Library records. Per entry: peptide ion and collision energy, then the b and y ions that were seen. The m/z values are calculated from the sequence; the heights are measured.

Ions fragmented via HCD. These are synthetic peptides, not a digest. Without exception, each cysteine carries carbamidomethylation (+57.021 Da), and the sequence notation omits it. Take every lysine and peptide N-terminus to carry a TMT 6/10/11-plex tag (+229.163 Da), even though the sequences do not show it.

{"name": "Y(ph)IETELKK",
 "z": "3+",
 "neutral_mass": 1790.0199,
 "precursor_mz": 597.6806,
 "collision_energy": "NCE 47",
 "masses": [376.276, 423.812, 473.200, 488.334, 538.858, 586.284, 603.379, 659.921, 715.327, 733.534, 816.374, 846.618, 945.417, 1058.501],
 "heights": [100, 18, 97, 6, 11, 31, 8, 10, 27, 10, 12, 12, 26, 13],
 "annotation": ["y_1", "y_3++", "b_1", "y_4++", "y_5++", "b_2", "y_6++", "y_7++", "b_3", "y_2", "b_4", "y_3", "b_5", "b_6"]}

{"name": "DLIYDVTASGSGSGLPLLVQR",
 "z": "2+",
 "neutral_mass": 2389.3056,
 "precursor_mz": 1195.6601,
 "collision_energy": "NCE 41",
 "masses": [175.119, 303.178, 345.197, 402.246, 458.281, 515.330, 571.365, 628.414, 725.467, 734.429, 838.551, 849.456, 895.572, 948.524, 982.604, 1039.626, 1049.572, 1120.609, 1183.679, 1270.711, 1341.749, 1442.796, 1541.865, 1656.891, 1819.955],
 "heights": [20, 4, 100, 4, 70, 4, 35, 1, 11, 9, 2, 41, 2, 6, 1, 2, 4, 1, 3, 4, 4, 4, 5, 2, 2],
 "annotation": ["y_1", "y_2", "b_1", "y_3", "b_2", "y_4", "b_3", "y_5", "y_6", "b_4", "y_7", "b_5", "y_8", "b_6", "y_9", "y_10", "b_7", "b_8", "y_12", "y_13", "y_14", "y_15", "y_16", "y_17", "y_18"]}

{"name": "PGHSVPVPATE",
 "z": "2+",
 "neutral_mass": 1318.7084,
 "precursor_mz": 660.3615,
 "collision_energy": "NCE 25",
 "masses": [148.060, 249.108, 354.206, 402.732, 417.198, 452.266, 500.793, 516.266, 521.303, 536.311, 586.835, 608.335, 613.319, 707.404, 804.457, 903.525, 1071.615],
 "heights": [2, 15, 4, 2, 100, 18, 5, 1, 1, 23, 17, 2, 24, 41, 1, 77, 3],
 "annotation": ["y_1", "y_2", "b_5++", "b_6++", "y_4", "b_7++", "b_8++", "y_5", "b_3", "b_9++", "b_10++", "b_4", "y_6", "b_5", "b_6", "b_7", "b_9"]}

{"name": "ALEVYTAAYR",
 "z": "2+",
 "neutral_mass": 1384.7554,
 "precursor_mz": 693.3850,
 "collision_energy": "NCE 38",
 "masses": [175.119, 301.207, 338.182, 409.219, 414.291, 480.257, 543.334, 581.304, 642.402, 744.367, 805.466, 843.436, 906.513, 972.479, 977.551, 1048.588, 1085.563, 1211.651],
 "heights": [100, 93, 7, 7, 39, 25, 90, 14, 94, 25, 45, 37, 29, 34, 28, 30, 38, 17],
 "annotation": ["y_1", "b_1", "y_2", "y_3", "b_2", "y_4", "b_3", "y_5", "b_4", "y_6", "b_5", "y_7", "b_6", "y_8", "b_7", "b_8", "y_9", "b_9"]}

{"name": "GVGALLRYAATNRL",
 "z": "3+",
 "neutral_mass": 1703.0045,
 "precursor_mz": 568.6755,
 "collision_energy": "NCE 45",
 "masses": [132.102, 287.192, 288.203, 386.260, 402.246, 443.282, 448.798, 482.770, 503.294, 514.319, 530.329, 539.312, 565.848, 574.331, 601.366, 627.403, 645.368, 651.890, 659.883, 708.912, 709.417, 740.487, 808.431, 1190.700],
 "heights": [4, 14, 5, 13, 4, 41, 18, 3, 7, 100, 8, 3, 13, 12, 13, 57, 16, 5, 2, 13, 13, 10, 18, 1],
 "annotation": ["y_1", "b_1", "y_2", "b_2", "y_3", "b_3", "b_7++", "y_8++", "y_4", "b_4", "b_8++", "y_9++", "b_9++", "y_5", "b_10++", "b_5", "y_6", "b_11++", "y_12++", "b_12++", "y_13++", "b_6", "y_7", "y_10"]}

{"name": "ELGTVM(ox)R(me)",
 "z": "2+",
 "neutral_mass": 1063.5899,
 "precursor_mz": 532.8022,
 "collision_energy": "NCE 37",
 "masses": [189.135, 359.213, 472.297, 529.318, 593.308, 630.366, 706.392, 729.434, 876.470],
 "heights": [100, 52, 23, 37, 5, 72, 5, 60, 11],
 "annotation": ["y_1", "b_1", "b_2", "b_3", "y_5", "b_4", "y_6", "b_5", "b_6"]}

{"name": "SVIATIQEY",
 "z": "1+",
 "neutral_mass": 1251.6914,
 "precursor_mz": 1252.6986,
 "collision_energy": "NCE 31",
 "masses": [182.081, 317.202, 416.271, 439.182, 529.355, 600.392, 701.440, 814.524, 942.582, 1071.625],
 "heights": [2, 16, 50, 2, 71, 76, 100, 39, 36, 27],
 "annotation": ["y_1", "b_1", "b_2", "y_3", "b_3", "b_4", "b_5", "b_6", "b_7", "b_8"]}

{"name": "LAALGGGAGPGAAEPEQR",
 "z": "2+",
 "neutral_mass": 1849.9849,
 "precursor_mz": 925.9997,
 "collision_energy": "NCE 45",
 "masses": [175.119, 303.178, 343.254, 414.291, 432.220, 485.328, 529.273, 598.413, 655.434, 658.315, 712.456, 729.353, 769.477, 800.390, 840.514, 857.411, 897.536, 954.464, 1011.485, 1051.610, 1082.522, 1122.647, 1196.565, 1253.587, 1366.671, 1437.708, 1508.745],
 "heights": [43, 52, 90, 100, 2, 63, 53, 16, 9, 2, 9, 3, 17, 2, 8, 2, 14, 4, 3, 2, 1, 1, 1, 4, 1, 1, 1],
 "annotation": ["y_1", "y_2", "b_1", "b_2", "y_3", "b_3", "y_4", "b_4", "b_5", "y_5", "b_6", "y_6", "b_7", "y_7", "b_8", "y_8", "b_9", "y_9", "y_10", "b_11", "y_11", "b_12", "y_13", "y_14", "y_15", "y_16", "y_17"]}

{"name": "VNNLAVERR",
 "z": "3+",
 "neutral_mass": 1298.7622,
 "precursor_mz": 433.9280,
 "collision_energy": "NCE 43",
 "masses": [166.114, 175.119, 315.688, 329.239, 331.220, 372.230, 429.251, 443.282, 460.263, 486.273, 557.324, 559.331, 630.368, 670.409, 741.446, 971.538],
 "heights": [14, 100, 3, 22, 11, 4, 2, 44, 4, 6, 52, 6, 6, 6, 5, 2],
 "annotation": ["y_2++", "y_1", "y_5++", "b_1", "y_2", "y_6++", "y_7++", "b_2", "y_3", "y_8++", "b_3", "y_4", "y_5", "b_4", "b_5", "y_8"]}

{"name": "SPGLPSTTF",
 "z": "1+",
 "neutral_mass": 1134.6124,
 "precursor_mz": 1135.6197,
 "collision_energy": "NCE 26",
 "masses": [317.202, 471.276, 552.266, 584.361, 665.350, 681.413, 768.445, 819.425, 869.493, 970.541],
 "heights": [19, 7, 27, 99, 3, 3, 11, 100, 16, 20],
 "annotation": ["b_1", "b_3", "y_5", "b_4", "y_6", "b_5", "b_6", "y_8", "b_7", "b_8"]}

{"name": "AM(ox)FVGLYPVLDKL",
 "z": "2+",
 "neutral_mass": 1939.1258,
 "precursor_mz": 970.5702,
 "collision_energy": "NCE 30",
 "masses": [301.207, 448.243, 489.360, 595.311, 604.387, 694.380, 717.471, 751.401, 864.485, 905.023, 913.592, 1027.548, 1076.655, 1189.739, 1246.761, 1345.829, 1451.781],
 "heights": [29, 15, 100, 15, 13, 23, 17, 7, 26, 8, 76, 29, 28, 9, 35, 12, 10],
 "annotation": ["b_1", "b_2", "y_2", "b_3", "y_3", "b_4", "y_4", "b_5", "b_6", "b_12++", "y_6", "b_7", "y_7", "y_8", "y_9", "y_10", "b_11"]}